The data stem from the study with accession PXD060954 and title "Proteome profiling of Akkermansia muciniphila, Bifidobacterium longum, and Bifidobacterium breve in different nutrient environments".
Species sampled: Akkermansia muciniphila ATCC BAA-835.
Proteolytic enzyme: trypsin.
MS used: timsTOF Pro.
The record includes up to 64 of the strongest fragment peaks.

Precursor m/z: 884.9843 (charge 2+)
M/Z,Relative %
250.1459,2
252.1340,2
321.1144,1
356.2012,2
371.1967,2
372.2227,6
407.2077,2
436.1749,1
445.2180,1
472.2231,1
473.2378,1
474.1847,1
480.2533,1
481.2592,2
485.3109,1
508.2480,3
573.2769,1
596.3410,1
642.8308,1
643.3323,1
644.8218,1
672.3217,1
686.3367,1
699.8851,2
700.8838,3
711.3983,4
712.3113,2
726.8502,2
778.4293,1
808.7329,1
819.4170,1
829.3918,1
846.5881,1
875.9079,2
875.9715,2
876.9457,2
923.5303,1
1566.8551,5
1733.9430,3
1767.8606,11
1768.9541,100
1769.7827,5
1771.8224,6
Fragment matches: 372.2227 = y4+; 485.3109 = y5+; 711.3983 = y7+; 699.8851 = y14++; 1566.8551 = y16+; 371.1967 = b4+; 508.2480 = b5+; 473.2378 = b10++; 642.8308 = b13++; 596.3410 = y6-H2O+; 480.2533 = a5+; 875.9715 = parent-H2O++; 1768.9541 = parent+; 643.3323 = b13++ 13C
Ranking:
- TTPAHPATPALPEIPAGK: 65%
Precursor neutral mass: 1767.954 Da